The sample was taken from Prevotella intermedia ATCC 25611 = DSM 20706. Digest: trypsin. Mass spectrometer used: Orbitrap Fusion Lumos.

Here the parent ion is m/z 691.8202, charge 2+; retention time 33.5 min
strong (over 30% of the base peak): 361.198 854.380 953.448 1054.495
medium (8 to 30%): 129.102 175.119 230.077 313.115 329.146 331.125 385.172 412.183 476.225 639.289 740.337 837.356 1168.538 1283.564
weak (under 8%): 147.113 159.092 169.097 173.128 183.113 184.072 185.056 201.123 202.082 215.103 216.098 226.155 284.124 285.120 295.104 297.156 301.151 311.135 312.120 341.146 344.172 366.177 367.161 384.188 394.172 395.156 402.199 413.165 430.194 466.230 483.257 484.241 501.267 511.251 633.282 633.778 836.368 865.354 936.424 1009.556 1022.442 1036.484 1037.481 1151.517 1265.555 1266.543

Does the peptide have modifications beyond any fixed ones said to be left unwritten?
Yes. To report: deamidation on N2.

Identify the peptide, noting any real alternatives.
VN(deam)NTVNTYDWR
Reliability: 0.99

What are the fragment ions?
y(2) 361.198, y(6) 854.380, y(7) 953.448, y(8) 1054.495, y(5) 740.337, internal N(deam)NT-H2O 313.115, b(4)-H2O 412.183, y(10) 1283.564, internal N(deam)N 230.077, internal N(deam)NT 331.125, y(4) 639.289, y(6)-NH3 837.356, y(9) 1168.538, y(1) 175.119, b(3) 329.146, y(3) 476.225, y(10)-NH3 1266.543, b(4) 430.194, b(2) 215.103, y(6)-H2O 836.368, internal NT 216.098, internal TV-CO 173.128, y(2)-NH3 344.172, internal N(deam)N-CO 202.082, y(7)-NH3 936.424, b(3)-H2O 311.135, y(10)-NH3 2+ 633.778, internal TV 201.123, a(4) 402.199, b(5)-H2O 511.251, y(10)-H2O 2+ 633.282, y(8)-H2O isotope 1037.481, y(8)-H2O 1036.484, y(9)-NH3 1151.517, a(3) 301.151, b(9) 1022.442, imm W 159.092, b(4)-NH3 413.165, internal TV-H2O 183.113, y(10)-H2O 1265.555, b(3)-NH3 312.120